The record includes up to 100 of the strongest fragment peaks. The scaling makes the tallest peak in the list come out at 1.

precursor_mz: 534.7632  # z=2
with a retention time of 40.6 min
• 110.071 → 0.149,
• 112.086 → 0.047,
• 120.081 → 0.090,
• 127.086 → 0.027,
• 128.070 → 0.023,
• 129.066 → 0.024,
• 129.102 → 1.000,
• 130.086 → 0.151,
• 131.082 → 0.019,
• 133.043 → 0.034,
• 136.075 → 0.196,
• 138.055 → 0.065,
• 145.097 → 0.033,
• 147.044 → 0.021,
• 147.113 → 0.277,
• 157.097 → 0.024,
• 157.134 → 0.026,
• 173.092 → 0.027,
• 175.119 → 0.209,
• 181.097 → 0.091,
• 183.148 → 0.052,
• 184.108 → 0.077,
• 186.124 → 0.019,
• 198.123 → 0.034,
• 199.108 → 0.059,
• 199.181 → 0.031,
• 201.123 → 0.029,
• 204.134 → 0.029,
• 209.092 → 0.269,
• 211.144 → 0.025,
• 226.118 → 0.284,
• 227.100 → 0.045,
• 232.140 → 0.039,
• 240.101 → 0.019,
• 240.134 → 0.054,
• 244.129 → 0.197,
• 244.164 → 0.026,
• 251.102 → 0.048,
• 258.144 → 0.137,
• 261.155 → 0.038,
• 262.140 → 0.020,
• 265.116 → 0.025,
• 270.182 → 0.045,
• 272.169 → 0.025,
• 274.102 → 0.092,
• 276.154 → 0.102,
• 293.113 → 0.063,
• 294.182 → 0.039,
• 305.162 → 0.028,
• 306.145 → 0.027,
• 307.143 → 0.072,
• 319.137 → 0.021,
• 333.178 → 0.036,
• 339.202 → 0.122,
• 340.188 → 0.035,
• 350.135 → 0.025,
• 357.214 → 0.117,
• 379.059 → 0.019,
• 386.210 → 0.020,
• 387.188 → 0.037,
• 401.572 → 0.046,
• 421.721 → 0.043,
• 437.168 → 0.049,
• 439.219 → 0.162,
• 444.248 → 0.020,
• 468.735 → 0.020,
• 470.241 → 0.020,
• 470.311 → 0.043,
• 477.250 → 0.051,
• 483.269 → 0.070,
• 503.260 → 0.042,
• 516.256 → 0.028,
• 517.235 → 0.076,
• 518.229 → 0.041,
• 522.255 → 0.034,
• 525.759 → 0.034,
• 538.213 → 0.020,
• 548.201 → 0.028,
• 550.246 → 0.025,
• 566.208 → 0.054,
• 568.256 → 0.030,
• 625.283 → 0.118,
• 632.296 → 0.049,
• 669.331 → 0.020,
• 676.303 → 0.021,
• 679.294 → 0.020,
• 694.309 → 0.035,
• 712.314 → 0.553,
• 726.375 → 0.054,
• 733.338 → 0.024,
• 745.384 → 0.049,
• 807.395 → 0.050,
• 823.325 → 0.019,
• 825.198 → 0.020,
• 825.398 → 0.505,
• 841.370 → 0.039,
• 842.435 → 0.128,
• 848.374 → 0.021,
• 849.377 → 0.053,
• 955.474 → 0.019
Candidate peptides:
- DKLSGEYEK: almost certain
Chemical formula: C46H73N11O18; Monoisotopic mass: 1067.5135 Da; Precursor mass error: -1.5 ppm; Matched intensity: 60%; Backbone bonds with an ion: 8 of 8; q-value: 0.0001; Protein: Heat shock 70 kDa protein 4 (Hspa4, Q61316); Precursor neutral mass: 1067.512 Da; Order taken from the database: none
Interpreted peaks: y1-H2O+ 129.102; y1-NH3+ 130.086; immonium Y 136.075; y1+ 147.113; int. LS 201.123; b2-H2O+ 226.118; b2-NH3+ 227.100; b2+ 244.129; y2-H2O+ 258.144; int. EY-CO 265.116; int. SGE 274.102; y2+ 276.154; int. EY 293.113; b6-NH3++ 307.143; b3-H2O+ 339.202; b3-NH3+ 340.188; int. GEY 350.135; b3+ 357.214; int. LSGE 387.188; int. SGEY 437.168; y3+ 439.219; b4+ 444.248; y8-NH3++ 468.735; y8++ 477.250; parent-H2O++ 525.759; y4-H2O+ 550.246; y4+ 568.256; y5+ 625.283; y6-H2O+ 694.309; y6+ 712.314; y7-H2O+ 807.395; y7+ 825.398

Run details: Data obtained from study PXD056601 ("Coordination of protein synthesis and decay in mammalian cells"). The analysed material came from Mus musculus. Protease: trypsin. Tandem mass spectra were obtained on Orbitrap Exploris 480 by means of HCD fragmentation.